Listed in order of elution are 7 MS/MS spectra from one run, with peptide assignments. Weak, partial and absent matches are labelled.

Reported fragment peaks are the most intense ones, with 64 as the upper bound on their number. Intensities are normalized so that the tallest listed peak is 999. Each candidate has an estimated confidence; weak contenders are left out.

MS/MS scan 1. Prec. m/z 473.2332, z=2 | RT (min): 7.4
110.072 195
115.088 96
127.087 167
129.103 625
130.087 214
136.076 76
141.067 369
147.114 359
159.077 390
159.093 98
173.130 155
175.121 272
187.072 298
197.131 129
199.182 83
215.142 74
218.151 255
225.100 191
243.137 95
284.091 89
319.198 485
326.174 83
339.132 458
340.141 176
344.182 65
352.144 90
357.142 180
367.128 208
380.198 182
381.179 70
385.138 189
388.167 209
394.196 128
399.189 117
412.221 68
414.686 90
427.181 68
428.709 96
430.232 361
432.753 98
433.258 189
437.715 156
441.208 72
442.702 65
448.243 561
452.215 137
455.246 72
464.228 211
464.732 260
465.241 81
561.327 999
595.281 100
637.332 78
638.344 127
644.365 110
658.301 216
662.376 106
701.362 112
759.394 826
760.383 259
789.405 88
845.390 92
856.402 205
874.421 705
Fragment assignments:
129.103  y1-H2O+
130.087  y1-NH3+
147.114  y1+
159.077  a2+
187.072  b2+
197.131  internal TL-H2O
215.142  internal TL
218.151  y2+
243.137  internal LE
284.091  b3+
319.198  y3+
326.174  internal TLE-H2O
344.182  internal TLE
357.142  a4+
367.128  b4-H2O+
380.198  y7++
385.138  b4+
427.181  internal DD[-18.0106]TL
428.709  y8-H2O++
430.232  y4-H2O+
437.715  y8++
448.243  y4+
464.228  precursor-H2O++
561.327  y5+
644.365  y6-H2O+
662.376  y6+
759.394  y7+
856.402  y8-H2O+
874.421  y8+
Peptide candidates:
1. ADD[-18.0106]TLETAK (80%)
2. ADDT[-18.0106]LETAK (10%)
These differ only in where the modification sits.
Source protein: Adenylate kinase (adk, A0A8S0WEI5)
Position in protein: 161-169

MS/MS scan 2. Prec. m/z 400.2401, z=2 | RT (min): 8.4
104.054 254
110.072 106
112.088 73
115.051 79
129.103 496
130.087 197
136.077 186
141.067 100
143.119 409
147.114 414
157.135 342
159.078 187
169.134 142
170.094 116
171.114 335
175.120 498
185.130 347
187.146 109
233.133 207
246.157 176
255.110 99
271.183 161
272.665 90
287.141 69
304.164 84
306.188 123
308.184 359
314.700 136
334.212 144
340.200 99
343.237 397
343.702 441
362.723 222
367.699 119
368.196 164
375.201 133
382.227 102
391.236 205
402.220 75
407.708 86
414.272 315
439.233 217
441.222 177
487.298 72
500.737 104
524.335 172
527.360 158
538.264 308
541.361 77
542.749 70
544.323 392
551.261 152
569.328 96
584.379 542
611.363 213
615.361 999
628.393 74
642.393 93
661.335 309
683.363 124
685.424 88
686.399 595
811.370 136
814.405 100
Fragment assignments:
115.051  b2+
129.103  y1-H2O+
130.087  y1-NH3+
147.114  y1+
255.110  b4-H2O+
334.212  y7-H2O++
343.237  y3+
362.723  y8-H2O++
368.196  b5-H2O+
391.236  precursor-H2O++
414.272  y4+
439.233  b6-H2O+
527.360  y5+
584.379  y6+
685.424  y7+
Peptide candidates:
1. GGTGLAPVK (99%)
Mods: none
Calculated mass: 798.4600 Da
Source protein: Cytochrome-c3 hydrogenase, gamma subunit (DEACI_4026, A0A8S0VYM7)
Position in protein: 110-118
Specificity: one end was not made by the enzyme

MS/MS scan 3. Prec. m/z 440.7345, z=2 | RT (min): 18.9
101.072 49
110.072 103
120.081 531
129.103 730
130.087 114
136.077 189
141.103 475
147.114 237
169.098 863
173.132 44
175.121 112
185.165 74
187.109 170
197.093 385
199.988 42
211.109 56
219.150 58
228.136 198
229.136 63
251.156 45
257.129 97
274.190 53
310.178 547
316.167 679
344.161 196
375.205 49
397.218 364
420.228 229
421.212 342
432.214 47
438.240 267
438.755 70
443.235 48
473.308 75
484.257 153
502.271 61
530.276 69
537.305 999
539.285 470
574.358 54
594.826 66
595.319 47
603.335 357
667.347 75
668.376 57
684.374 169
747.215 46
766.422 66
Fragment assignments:
101.072  imm(Q)
120.081  imm(F)
129.103  y1-H2O+
130.087  y1-NH3+
136.077  imm(Y)
147.114  y1+
169.098  a2+
197.093  b2+
228.136  internal VQ
310.178  y2+
316.167  a3+
344.161  b3+
375.205  internal FVQ
420.228  y3-H2O+
421.212  y3-NH3+
432.214  precursor-NH3++
438.240  y3+
443.235  b4+
537.305  y4+
667.347  y5-NH3+
684.374  y5+
766.422  y6-NH3+
Peptide candidates:
1. D[-18.0106]VFVQYK (90%)
Mods: dehydration on D1
Calculated mass: 879.4491 Da
Source protein: CobQ/CobB/MinD/ParA nucleotide binding domain protein (DEACI_0223, A0A8S0X144)
Position in protein: 78-84

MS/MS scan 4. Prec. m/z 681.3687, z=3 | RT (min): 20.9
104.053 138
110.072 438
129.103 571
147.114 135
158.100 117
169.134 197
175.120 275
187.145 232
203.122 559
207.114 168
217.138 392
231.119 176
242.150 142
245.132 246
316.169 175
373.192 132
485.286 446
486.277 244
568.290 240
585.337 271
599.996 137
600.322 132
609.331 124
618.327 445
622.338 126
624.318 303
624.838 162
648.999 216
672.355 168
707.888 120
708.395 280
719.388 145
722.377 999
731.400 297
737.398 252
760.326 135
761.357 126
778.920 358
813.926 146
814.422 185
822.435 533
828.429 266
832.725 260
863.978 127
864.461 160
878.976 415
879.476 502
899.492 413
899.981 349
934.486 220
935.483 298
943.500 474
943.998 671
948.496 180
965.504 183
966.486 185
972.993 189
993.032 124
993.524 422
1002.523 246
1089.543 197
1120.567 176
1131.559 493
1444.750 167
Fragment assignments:
104.053  imm(M)
110.072  imm(H)
175.120  y1+
217.138  a2+
242.150  internal AAV
245.132  b2+
316.169  b3+
373.192  internal MAAV
485.286  y4+
486.277  b5+
599.996  y17+++
600.322  y11-H2O++
609.331  y11++
622.338  y5+
624.318  b12-NH3++
722.377  y13++
778.920  y14++
863.978  y16++
899.492  y17++
934.486  b18++
1089.543  y10+
Peptide candidates:
1. IMAAVLPEKD[-18.0106]VDGVHPVNR (40%)
2. IMAAVLPEKDVD[-18.0106]GVHPVNR (40%)
These differ only in where the modification sits.

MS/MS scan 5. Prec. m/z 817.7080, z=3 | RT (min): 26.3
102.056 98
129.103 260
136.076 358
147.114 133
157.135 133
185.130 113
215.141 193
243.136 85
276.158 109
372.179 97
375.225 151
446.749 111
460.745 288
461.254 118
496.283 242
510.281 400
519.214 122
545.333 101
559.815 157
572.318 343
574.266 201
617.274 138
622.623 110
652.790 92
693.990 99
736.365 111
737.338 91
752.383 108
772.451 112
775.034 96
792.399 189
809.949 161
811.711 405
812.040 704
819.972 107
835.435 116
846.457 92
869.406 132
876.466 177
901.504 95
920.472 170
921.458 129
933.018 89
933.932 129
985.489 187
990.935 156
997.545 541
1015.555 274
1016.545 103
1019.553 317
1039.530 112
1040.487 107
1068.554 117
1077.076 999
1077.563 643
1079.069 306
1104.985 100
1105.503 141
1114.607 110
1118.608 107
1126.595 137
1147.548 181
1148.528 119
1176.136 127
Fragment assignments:
102.056  a1+
136.076  imm(Y)
215.141  a2+
243.136  b2+
372.179  b3+
572.318  y6+
574.266  y11++
693.990  y20+++
792.399  y8+
811.711  precursor-H2O+++
812.040  precursor-NH3+++
869.406  y17++
921.458  y9+
990.935  y19++
1040.487  y20++
1104.985  y21++
1147.548  y11+
Peptide candidates:
1. ELEVDQGVEVPAPEEGYPAAGTR with a calcium ion in place of two protons (+37.947 Da) (unlocalised) (40%)

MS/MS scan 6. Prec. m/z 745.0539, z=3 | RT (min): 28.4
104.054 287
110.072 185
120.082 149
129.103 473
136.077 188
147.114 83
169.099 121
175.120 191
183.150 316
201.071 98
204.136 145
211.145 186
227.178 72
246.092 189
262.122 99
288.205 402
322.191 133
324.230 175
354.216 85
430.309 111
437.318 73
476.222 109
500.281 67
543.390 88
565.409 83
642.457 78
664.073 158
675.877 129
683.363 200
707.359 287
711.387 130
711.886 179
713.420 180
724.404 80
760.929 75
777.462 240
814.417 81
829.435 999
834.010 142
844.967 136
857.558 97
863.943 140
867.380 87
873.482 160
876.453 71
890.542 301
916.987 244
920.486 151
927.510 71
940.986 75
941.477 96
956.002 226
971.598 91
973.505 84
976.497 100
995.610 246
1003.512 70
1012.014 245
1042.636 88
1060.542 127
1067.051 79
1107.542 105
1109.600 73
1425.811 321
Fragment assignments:
104.054  imm(M)
120.082  imm(F)
175.120  y1+
183.150  a2+
211.145  b2+
288.205  y2+
500.281  y4+
707.359  y19+++
927.510  y8+
940.986  y16++
976.497  y17++
1003.512  y18-NH3++
1012.014  y18++
1060.542  y19++
Peptide candidates:
1. IPAAEFVNTINNPAMKPDIR, carrying a sodium ion in place of a proton (+21.982 Da) at an undetermined site (40%)

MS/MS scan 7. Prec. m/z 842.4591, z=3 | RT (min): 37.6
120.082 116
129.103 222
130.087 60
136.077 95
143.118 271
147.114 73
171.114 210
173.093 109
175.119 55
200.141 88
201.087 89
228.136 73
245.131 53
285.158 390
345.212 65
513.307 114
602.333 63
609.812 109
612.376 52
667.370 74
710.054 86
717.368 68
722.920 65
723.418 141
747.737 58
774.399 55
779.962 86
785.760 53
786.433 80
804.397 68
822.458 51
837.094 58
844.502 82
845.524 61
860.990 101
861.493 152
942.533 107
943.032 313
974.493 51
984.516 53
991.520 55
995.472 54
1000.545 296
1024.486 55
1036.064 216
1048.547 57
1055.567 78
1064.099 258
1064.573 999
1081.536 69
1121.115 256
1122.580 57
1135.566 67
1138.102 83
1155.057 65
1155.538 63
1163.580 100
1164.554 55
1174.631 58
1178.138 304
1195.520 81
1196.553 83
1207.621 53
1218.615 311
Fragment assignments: nothing assigned
Peptide candidates: unidentified

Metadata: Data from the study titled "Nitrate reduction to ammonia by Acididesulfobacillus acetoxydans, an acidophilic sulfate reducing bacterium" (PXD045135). The sample material stems from Acididesulfobacillus acetoxydans. Recorded for this sample: strain: DSM 29876; material: cells; medium: anoxic basal medium with glycerol and yeast extract; time: mid-exponential phase; treatment: nitrate as electron acceptor (20 mM nitrate). Protease: trypsin. Fragmentation: HCD; instrument: Orbitrap Exploris 480.